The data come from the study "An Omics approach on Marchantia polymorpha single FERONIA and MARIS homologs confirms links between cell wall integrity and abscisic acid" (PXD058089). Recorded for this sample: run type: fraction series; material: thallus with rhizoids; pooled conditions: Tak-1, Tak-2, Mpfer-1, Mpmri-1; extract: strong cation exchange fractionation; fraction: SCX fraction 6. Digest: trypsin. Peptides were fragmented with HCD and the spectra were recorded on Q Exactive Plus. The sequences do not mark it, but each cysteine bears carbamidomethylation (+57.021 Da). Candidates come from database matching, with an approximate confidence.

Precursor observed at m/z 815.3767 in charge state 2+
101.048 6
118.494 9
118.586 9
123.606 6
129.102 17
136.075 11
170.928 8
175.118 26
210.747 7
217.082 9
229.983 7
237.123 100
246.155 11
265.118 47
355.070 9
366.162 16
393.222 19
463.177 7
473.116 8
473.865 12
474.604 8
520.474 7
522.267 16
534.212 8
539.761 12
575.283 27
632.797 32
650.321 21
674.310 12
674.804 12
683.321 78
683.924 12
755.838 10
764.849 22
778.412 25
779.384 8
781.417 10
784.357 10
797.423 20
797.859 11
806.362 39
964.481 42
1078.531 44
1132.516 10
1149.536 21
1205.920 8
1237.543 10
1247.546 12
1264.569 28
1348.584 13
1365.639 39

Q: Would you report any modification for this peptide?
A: Nope.

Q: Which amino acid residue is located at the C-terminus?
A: Arginine [R].

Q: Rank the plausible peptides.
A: TYTDANGEKQEFAR
Confidence: high, 99%
Not ruled out: none found

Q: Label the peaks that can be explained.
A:
136.075 → immonium Y
175.118 → y1
217.082 → int(TD)
237.123 → a2
246.155 → y2
265.118 → b2
366.162 → b3
393.222 → y3
463.177 → b4-H2O
522.267 → y4
534.212 → b5-H2O
539.761 → y9^2
575.283 → y10^2
632.797 → y11^2
650.321 → y5
674.310 → y12-H2O^2
674.804 → y12-NH3^2
683.321 → y12^2
755.838 → y13-H2O^2
764.849 → y13^2
778.412 → y6
806.362 → prec-H2O^2
964.481 → y8
1078.531 → y9
1132.516 → y10-NH3
1237.543 → b11
1247.546 → y11-NH3
1264.569 → y11
1365.639 → y12

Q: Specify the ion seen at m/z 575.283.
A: The peak at m/z 575.283 is the ion y10^2, which here means the last 10 residues (ANGEKQEFAR), charge 2+.

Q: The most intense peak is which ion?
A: The peak at m/z 237.123 is a2: the first 2 residues (TY), charge 1+, minus CO.

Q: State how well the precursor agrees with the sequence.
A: Calc. m/z 815.3788, error -2.6 ppm.

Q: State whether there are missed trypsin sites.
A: 1; cleavage was missed after K9.